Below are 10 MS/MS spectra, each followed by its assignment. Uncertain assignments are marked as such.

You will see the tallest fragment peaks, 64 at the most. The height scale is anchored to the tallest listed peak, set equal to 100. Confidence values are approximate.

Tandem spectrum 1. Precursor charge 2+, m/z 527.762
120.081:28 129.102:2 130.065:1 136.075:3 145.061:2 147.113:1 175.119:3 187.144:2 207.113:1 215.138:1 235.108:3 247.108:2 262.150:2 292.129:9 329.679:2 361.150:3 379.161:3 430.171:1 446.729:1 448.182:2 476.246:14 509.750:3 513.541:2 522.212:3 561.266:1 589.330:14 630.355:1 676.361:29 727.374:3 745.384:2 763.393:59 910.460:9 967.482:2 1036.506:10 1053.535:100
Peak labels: 175.12 (y1 +R), 262.15 (y2 +S), 476.25 (y4 +S(fo)V), 589.33 (y5 +I), 676.36 (y6 +S), 763.39 (y7 +S), 910.46 (y8 +F), 967.48 (y9 +G), 145.06 (b2 +SG), 292.13 (b3 +F), 379.16 (b4 +S), 329.68 (y6-H2O(2+)), 745.38 (y7-H2O), 446.73 (y8-H2O(2+)), 361.15 (b4-H2O), 448.18 (b5-H2O), 561.27 (b6-H2O), 207.11 (internal FS-CO), 235.11 (internal FS), 120.08 (immonium F)
Peptide call: SGFSSIS(fo)VSR (confidence 85%); else anything else (confidence 15%)
Calculated monoisotopic mass: 1053.5091 Da; Explained intensity: 58%; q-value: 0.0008; Protein's organism: Homo sapiens; Observed mass: 1053.509 Da

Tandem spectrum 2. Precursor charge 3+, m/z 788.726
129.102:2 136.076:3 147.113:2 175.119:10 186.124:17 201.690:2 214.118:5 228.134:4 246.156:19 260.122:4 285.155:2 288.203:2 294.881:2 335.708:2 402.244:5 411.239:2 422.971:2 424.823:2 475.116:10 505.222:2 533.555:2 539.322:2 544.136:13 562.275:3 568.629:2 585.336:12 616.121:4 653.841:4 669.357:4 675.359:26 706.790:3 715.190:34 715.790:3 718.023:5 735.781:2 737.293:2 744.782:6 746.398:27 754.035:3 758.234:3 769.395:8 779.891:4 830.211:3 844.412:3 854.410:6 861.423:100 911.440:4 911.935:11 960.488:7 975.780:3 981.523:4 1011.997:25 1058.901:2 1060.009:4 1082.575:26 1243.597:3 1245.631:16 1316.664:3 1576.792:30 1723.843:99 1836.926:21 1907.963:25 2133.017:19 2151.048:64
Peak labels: 175.12 (y1 +R), 246.16 (y2 +A), 669.36 (y11(2+)), 769.40 (y13(2+) +AE), 1723.84 (y15 +AD), 1836.93 (y16 +I), 1907.96 (y17 +A), 1012.00 (y18(2+) +D), 2151.05 (y19 +Q), 214.12 (b2 +NV), 1060.01 (b19(2+)), 585.34 (y5-NH3), 186.12 (a2), 228.13 (internal VQ)
Peptide call: NVQDAIADAEQRGEH(cam)ALKDAR (confidence 20%); else NVQDAIADAEQRGEHALK(cam)DAR (confidence 10%); else NVQDAIADAEQRGE(cam)HALKDAR (confidence 5%); else anything else (confidence 65%)
Observed mass: 2363.156 Da

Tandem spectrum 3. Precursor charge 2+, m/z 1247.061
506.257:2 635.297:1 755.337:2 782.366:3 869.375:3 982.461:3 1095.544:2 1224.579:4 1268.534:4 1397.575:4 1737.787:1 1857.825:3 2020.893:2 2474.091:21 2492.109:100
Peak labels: no ion series assigned
Peptide call: not identified
Observed mass: 2492.107 Da

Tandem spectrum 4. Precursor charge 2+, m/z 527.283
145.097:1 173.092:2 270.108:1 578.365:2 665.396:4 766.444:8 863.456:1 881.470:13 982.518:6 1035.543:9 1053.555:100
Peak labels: 578.37 (y4), 665.40 (y5 +S), 766.44 (y6 +T), 881.47 (y7 +D), 982.52 (y8 +T), 173.09 (b2 +AT), 863.46 (y7-H2O), 270.11 (b3-H2O), 145.10 (a2), 1053.56 (precursor)
Peptide call: ATDTSFK(me3)NK (confidence 80%); else ATDTSFKNK(me3) (confidence 5%); else anything else (confidence 15%)
Observed mass: 1052.551 Da

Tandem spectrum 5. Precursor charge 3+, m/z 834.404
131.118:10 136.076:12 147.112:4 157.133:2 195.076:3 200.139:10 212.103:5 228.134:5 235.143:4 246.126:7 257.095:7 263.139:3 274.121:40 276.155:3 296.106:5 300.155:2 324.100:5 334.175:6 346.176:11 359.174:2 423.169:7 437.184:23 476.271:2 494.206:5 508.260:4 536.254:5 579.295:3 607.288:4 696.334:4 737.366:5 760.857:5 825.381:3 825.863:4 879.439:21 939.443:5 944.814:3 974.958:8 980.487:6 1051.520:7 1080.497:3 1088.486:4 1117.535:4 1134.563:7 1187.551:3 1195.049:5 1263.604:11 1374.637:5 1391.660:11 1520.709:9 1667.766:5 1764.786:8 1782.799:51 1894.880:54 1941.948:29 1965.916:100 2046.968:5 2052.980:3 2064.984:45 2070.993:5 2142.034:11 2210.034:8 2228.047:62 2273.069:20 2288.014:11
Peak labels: no ion series assigned
Peptide call: no reliable match
Observed mass: 2500.190 Da

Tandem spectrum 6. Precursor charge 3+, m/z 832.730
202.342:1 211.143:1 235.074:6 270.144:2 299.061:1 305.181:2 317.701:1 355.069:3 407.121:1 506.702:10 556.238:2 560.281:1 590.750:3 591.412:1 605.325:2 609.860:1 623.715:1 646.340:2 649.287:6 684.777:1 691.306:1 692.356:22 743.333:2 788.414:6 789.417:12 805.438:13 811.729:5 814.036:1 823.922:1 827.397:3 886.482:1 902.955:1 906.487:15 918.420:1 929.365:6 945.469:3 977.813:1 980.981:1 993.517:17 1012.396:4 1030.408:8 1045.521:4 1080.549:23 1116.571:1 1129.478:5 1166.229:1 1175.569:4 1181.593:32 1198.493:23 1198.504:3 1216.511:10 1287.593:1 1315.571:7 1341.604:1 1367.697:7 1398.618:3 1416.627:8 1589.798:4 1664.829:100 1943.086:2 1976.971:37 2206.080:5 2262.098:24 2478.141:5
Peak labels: no ion series assigned
Peptide call: unidentified
Observed mass: 2495.168 Da

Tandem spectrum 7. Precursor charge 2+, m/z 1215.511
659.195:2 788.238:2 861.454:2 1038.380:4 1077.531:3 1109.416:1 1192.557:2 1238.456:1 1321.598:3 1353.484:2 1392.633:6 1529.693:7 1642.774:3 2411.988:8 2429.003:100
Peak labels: 861.45 (y7), 1077.53 (y9 +SE), 1192.56 (y10 +D), 1321.60 (y11 +E), 1392.63 (y12 +A), 1529.69 (y13 +H), 1642.77 (y14 +L), 659.20 (b5), 788.24 (b6 +E), 1038.38 (b8 +LH), 1109.42 (b9 +A), 1238.46 (b10 +E), 1353.48 (b11 +D)
Peptide call: C(pyrocam)EEQEELHAEDSEGLTTQWR (confidence 35%); else anything else (confidence 65%)
Observed mass: 2429.007 Da

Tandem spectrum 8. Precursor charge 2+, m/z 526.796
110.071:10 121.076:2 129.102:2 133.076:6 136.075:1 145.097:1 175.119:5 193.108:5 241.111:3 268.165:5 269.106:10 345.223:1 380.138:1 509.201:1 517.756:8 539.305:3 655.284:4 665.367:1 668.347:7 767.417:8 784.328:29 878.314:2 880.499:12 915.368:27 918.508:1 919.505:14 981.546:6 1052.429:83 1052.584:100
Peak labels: 175.12 (y1 +R), 345.22 (y3 +GI), 539.31 (y4 +H(cam)), 668.35 (y5 +E), 767.42 (y6 +V), 880.50 (y7 +L), 981.55 (y8 +T), 268.17 (b3-H2O), 145.10 (a2), 1052.58 (precursor), 110.07 (immonium H)
Peptide call: ATLVEH(cam)GIR (confidence 75%); else anything else (confidence 25%)
Observed mass: 1051.577 Da

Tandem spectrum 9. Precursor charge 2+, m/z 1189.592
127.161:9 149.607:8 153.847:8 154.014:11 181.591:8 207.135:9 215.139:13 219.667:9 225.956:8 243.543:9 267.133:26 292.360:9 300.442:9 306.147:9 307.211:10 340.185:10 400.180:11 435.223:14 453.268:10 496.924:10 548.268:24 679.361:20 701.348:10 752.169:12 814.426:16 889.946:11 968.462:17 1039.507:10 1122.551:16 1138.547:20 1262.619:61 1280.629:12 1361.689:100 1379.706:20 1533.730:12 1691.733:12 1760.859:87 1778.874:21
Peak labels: 267.13 (y2 +TF), 679.36 (b6), 1138.55 (b10), 1280.63 (b12 +AA), 1379.71 (b13 +V), 1778.87 (b17), 889.95 (b17(2+)), 306.15 (b3-H2O), 548.27 (b5-H2O), 1262.62 (b12-H2O), 1361.69 (b13-H2O), 1533.73 (b15-H2O), 1760.86 (b17-H2O), 215.14 (internal IT), 340.19 (internal PLE), 400.18 (internal GDNI), 435.22 (internal GYIT), 453.27 (internal PLEL)
Peptide call: EPPLELKDTDAAVGDNIGYITF (confidence 90%)
Calculated monoisotopic mass: 2377.1689 Da; Explained intensity: 70%; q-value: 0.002; Protein's organism: Mus musculus; Observed mass: 2377.169 Da

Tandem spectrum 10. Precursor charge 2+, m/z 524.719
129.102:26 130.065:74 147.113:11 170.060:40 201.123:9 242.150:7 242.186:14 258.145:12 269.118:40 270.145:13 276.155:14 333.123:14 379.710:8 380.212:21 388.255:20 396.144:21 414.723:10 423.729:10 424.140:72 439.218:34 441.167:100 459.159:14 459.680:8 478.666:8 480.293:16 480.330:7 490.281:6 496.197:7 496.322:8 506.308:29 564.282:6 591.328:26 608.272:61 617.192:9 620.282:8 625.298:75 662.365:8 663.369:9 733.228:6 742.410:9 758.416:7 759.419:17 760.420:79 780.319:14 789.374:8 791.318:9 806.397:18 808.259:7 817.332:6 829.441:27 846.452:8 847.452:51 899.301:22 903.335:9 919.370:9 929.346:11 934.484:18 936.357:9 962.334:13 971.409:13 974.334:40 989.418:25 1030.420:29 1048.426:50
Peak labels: 147.11 (y1 +K), 276.16 (y2 +E), 439.22 (y3 +Y), 625.30 (y4 +W), 242.19 (b2 +IK), 424.14 (b3 +E(fe)), 129.10 (y1-H2O), 258.15 (y2-H2O), 608.27 (y4-NH3), 396.14 (a3), 1048.43 (precursor)
Peptide call: IKEWYEK, carrying an iron(III) ion in place of three protons (+52.911 Da) at an undetermined site (confidence 90%)
Observed mass: 1047.423 Da

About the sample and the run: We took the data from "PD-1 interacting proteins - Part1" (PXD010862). The sample was taken from Mus musculus. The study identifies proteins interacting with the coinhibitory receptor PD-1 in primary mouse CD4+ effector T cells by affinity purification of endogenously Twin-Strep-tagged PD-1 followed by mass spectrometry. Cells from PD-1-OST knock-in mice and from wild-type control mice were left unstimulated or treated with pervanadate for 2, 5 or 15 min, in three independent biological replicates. The protein sample was treated with trypsin for digestion. Instrument for these spectra: Orbitrap Fusion Lumos. These are deconvoluted peaks, so an ion of higher charge, the precursor included, can appear at its 1+ m/z.